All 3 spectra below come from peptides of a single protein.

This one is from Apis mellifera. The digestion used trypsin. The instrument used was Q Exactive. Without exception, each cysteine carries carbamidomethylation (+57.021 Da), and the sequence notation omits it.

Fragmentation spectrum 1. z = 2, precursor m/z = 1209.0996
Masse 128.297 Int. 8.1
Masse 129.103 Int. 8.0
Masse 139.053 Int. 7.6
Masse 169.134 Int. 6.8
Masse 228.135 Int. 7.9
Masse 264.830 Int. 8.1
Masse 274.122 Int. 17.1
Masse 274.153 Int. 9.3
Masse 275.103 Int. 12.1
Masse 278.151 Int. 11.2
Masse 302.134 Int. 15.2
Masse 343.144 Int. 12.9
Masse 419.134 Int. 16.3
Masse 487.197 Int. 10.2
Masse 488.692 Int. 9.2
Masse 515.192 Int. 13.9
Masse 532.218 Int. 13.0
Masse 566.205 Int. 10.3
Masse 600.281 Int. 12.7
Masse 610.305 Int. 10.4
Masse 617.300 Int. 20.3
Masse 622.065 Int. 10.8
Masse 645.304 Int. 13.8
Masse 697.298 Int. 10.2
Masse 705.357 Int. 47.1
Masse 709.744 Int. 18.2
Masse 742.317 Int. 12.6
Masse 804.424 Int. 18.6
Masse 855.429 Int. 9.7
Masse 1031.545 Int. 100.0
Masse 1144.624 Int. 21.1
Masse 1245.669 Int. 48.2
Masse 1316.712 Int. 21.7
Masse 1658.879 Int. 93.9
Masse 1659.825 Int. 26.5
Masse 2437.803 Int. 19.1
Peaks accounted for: 278.151 -> y2 +MK, 705.357 -> y6, 804.424 -> y7 +V, 1031.545 -> y10 +GGI, 1144.624 -> y11 +I, 1245.669 -> y12 +T, 1316.712 -> y13 +A, 1658.879 -> y16 +PMN, 274.122 -> b2 +IC, 532.218 -> b5 +SGN, 645.304 -> b6 +L, 129.103 -> y1-H2O, 617.300 -> y5-NH3, 343.144 -> b3-H2O, 515.192 -> b5-NH3, 742.317 -> b7-NH3, 228.135 -> internal-NL, 419.134 -> internal-CSGN
Call: ICSGNLNPMNATIGGIVAQEVMK
Posterior probability: 0.99
Lower-ranked matches: none in contention

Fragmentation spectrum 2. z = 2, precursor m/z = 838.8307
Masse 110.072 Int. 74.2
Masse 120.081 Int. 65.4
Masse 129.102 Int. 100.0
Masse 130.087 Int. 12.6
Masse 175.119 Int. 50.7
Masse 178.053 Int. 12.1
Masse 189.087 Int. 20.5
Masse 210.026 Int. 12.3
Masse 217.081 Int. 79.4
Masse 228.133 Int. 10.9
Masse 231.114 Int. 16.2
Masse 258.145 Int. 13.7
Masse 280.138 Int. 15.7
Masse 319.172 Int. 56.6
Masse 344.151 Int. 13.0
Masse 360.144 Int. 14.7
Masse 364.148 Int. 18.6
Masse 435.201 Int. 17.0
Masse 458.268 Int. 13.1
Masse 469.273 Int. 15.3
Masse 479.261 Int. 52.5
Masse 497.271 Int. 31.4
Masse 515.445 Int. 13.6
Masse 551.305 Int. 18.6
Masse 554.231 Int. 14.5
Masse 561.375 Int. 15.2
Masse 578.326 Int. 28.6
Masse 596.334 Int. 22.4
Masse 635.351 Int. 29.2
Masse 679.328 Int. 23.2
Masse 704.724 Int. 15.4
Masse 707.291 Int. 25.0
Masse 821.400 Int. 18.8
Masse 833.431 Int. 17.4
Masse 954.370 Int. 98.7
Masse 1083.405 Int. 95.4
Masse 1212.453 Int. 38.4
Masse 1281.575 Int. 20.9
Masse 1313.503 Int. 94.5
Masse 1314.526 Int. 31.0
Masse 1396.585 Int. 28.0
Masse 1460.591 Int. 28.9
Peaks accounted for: 175.119 -> y1 +R, 319.172 -> y3 +GS, 954.370 -> y8, 1083.405 -> y9 +E, 1212.453 -> y10 +E, 1313.503 -> y11 +T, 1460.591 -> y12 +F, 217.081 -> b2 +SE, 364.148 -> b3 +F, 189.087 -> a2, 258.145 -> internal-SIG, 120.081 -> F immonium
Call: SEFTEEDCCSIGSR
Posterior probability: 0.99
Lower-ranked matches: none in contention

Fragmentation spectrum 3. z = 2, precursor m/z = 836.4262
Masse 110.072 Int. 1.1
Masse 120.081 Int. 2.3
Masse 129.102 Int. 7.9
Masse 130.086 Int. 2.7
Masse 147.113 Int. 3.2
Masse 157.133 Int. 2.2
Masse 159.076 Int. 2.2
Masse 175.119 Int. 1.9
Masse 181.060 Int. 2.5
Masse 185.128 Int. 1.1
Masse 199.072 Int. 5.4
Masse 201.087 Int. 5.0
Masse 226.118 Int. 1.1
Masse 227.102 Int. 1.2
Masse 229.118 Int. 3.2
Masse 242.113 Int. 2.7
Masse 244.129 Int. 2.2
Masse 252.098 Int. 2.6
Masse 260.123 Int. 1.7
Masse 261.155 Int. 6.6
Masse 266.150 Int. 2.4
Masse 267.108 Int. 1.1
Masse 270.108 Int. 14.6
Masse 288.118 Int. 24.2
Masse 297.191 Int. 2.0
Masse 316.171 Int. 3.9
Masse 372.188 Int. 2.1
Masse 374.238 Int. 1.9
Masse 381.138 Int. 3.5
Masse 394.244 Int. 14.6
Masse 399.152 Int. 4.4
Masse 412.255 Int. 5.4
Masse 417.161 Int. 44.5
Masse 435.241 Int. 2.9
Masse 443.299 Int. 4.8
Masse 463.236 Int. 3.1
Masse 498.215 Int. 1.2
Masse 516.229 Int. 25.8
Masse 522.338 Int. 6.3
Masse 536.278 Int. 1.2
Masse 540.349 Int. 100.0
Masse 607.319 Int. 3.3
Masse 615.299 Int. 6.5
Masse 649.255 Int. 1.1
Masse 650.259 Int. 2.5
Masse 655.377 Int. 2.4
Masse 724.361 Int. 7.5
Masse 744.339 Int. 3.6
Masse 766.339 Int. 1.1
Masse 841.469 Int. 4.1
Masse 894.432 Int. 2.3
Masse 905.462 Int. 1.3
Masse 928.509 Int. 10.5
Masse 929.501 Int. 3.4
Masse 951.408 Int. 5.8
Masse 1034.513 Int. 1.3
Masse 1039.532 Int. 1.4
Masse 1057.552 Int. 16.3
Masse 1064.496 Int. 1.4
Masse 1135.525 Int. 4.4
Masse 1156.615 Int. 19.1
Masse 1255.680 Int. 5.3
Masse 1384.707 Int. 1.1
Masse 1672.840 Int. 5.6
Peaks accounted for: 147.113 -> y1 +K, 443.299 -> y4 +PAK, 540.349 -> y5 +P, 655.377 -> y6 +D, 841.469 -> y8 +SV, 928.509 -> y9 +S, 1057.552 -> y10 +E, 1156.615 -> y11 +V, 1255.680 -> y12 +V, 288.118 -> b3 +(+42.01)-SSA, 417.161 -> b4 +E, 516.229 -> b5 +V, 615.299 -> b6 +V, 744.339 -> b7 +E, 129.102 -> y1-H2O, 130.086 -> y1-NH3, 1039.532 -> y10-H2O, 199.072 -> b2-H2O, 270.108 -> b3-H2O, 399.152 -> b4-H2O, 498.215 -> b5-H2O, 260.123 -> a3, 159.076 -> internal-SA, 201.087 -> internal-AE, 229.118 -> internal-EV, 266.150 -> internal-PPA, 297.191 -> internal-PAK, 394.244 -> internal-PPAK
Call: (+42.01)-SSAEVVESSVDPPAKK
Posterior probability: 0.99
Lower-ranked matches: none in contention

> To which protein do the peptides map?
E1 ubiquitin-activating enzyme (410958, A0A7M7R561).

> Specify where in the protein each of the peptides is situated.
SSAEVVESSVDPPAKK (2-17), ICSGNLNPMNATIGGIVAQEVMK (385-407), SEFTEEDCCSIGSR (433-446).

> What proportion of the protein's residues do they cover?
5%, that is 53 of 1049 residues.